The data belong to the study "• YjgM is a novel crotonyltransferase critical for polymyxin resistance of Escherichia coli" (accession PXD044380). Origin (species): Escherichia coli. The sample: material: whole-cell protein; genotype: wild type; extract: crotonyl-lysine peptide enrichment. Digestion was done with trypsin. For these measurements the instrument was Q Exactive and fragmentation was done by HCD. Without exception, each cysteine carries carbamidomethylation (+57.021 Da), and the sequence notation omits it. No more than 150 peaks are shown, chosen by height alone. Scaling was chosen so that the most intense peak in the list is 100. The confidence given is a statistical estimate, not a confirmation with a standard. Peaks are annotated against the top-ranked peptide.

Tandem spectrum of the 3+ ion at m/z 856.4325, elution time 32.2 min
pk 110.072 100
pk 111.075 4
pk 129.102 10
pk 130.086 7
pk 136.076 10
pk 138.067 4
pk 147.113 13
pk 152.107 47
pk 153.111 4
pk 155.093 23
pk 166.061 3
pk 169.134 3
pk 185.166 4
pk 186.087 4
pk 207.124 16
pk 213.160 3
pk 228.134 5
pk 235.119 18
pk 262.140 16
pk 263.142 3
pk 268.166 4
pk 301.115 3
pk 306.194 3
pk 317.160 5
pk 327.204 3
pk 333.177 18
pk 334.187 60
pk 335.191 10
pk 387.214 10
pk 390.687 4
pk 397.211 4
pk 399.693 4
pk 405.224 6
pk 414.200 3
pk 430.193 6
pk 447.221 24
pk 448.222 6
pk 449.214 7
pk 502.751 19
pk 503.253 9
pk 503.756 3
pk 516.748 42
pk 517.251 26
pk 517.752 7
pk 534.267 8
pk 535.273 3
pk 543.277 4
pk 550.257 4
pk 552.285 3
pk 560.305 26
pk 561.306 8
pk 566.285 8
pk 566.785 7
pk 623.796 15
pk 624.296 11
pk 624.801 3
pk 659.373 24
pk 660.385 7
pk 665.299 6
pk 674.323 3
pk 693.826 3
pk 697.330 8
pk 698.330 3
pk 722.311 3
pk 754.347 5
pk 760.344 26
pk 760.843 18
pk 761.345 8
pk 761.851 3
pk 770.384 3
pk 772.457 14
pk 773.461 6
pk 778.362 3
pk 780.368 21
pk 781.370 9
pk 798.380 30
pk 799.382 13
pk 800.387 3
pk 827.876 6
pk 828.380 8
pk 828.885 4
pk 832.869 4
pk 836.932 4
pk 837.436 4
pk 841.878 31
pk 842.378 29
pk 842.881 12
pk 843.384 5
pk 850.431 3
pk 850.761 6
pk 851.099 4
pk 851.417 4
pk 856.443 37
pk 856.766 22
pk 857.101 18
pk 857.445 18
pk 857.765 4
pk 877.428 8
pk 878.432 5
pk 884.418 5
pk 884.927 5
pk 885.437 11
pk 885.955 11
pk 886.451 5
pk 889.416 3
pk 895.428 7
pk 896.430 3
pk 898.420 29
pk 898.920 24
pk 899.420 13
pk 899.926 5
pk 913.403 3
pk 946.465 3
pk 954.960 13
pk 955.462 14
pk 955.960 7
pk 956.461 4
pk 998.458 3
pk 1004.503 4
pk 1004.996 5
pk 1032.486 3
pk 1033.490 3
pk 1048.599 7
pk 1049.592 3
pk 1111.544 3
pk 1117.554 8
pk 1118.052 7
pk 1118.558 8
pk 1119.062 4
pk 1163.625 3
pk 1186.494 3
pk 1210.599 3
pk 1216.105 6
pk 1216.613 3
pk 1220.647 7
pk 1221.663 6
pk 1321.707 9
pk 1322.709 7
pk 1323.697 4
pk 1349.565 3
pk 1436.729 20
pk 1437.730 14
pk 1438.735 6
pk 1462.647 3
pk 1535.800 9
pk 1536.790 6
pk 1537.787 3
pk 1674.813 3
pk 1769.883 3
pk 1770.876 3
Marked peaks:
y1 +K	147.11
y2 +D	262.14
y3 +A	333.18
y4 +N	447.22
y5 +L	560.31
y6 +V	659.37
y7 +I	772.46
y9 +YI	1048.60
y10 +D	1163.63
y11 +G	1220.65
y12 +T	1321.71
y13 +D	1436.73
y14 +V	1535.80
y15^2 +H	836.93
y20^2	1117.55
b2 +HK(cr)	334.19
b3 +A	405.22
b4 +E	534.27
b5 +Y	697.33
b6 +T	798.38
b6^2	399.69
b7 +P	895.43
b8 +H	1032.49
b8^2	516.75
b9^2 +V	566.29
b10^2 +D	623.80
b11^2 +T	674.32
b13^2 +GD	760.34
b14^2 +Y	841.88
b15^2 +I	898.42
b16^2 +I	954.96
b17^2 +V	1004.50
y1-H2O	129.10
y1-NH3	130.09
y4-NH3	430.19
y5-NH3	543.28
b2-NH3	317.16
b3-H2O	387.21
b6-H2O	780.37
b6-H2O^2	390.69
b7-H2O	877.43
b12-H2O^2	693.83
b14-H2O^2	832.87
b15-H2O^2	889.42
a2	306.19
a6	770.38
precursor-H2O^3	850.43
precursor-NH3^3	850.76
internal-IV-CO	185.17
internal-NA	186.09
internal-PH-CO	207.12
internal-IV	213.16
internal-LN	228.13
internal-PH	235.12
internal-K(cr)A	268.17
internal-NAD	301.12
internal-VLN	327.20
internal-K(cr)AE	397.21
internal-LNAD	414.20
internal-PHVD	449.21
immonium H	110.07
immonium Y	136.08
immonium H 13C	111.08
y2 13C	263.14
b2 13C	335.19
y4 13C	448.22
b8^2 13C	517.25
b8^2 13C2	517.75
b4 13C	535.27
y5 13C	561.31
b9^2 13C	566.79
b10^2 13C	624.30
b10^2 13C2	624.80
b5 13C	698.33
b13^2 13C	760.84
b13^2 13C2	761.35
b13^2 13C3	761.85
y7 13C	773.46
b6-H2O 13C	781.37
b6 13C	799.38
b6 13C2	800.39
y15^2 13C	837.44
b14^2 13C	842.38
b14^2 13C2	842.88
b14^2 13C3	843.38
precursor-NH3^3 13C	851.10
b7-H2O 13C	878.43
b7 13C	896.43
b15^2 13C	898.92
b15^2 13C2	899.42
b15^2 13C3	899.93
b16^2 13C	955.46
b16^2 13C2	955.96
b16^2 13C3	956.46
b8 13C	1033.49
y20^2 13C	1118.05
y20^2 13C2	1118.56
y20^2 13C3	1119.06
y12 13C	1322.71
y13 13C	1437.73
y13 13C2	1438.74
y14 13C	1536.79
y14 13C2	1537.79
Candidates, best first:
* HK(cr)AEYTPHVDTGDYIIVLNADK, probability 0.99
Elemental formula: C116H175N29O37; Monoisotopic mass: 2566.2704 Da; From protein: Large ribosomal subunit protein uL13 (rplM, P0AA12); Location: 40-61; Protein's organism: Escherichia coli; Residues the ladder does not order: H1-K2